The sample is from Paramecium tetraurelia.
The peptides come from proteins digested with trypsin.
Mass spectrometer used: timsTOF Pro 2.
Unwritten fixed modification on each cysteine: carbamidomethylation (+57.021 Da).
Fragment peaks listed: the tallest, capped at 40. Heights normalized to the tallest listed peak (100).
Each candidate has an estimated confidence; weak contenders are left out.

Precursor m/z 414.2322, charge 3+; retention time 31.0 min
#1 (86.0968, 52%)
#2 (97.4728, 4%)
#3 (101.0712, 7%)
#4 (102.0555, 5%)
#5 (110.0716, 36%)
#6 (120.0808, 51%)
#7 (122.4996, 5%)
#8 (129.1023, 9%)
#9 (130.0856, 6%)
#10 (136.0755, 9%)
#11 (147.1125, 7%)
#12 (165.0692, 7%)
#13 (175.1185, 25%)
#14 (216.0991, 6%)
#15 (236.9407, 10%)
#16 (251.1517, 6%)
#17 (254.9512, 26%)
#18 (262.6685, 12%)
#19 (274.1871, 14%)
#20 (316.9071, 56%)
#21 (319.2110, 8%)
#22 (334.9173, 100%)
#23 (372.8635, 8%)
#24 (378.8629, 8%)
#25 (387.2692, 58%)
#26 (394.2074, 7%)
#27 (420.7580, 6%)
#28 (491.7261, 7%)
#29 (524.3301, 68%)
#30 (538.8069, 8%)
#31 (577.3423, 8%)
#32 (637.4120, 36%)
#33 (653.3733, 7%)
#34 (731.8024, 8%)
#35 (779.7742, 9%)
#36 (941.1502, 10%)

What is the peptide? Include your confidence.
M[Oxidation]QNTIIHIVR
Est. probability: 0.99

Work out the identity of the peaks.
86.0968 imm. L/I, 101.0712 imm. Q, 110.0716 imm. H, 175.1185 y1, 216.0991 internal-NT, 251.1517 internal-IH, 262.6685 y4 2+, 274.1871 y2, 319.2110 y5 2+, 387.2692 y3, 524.3301 y4, 637.4120 y5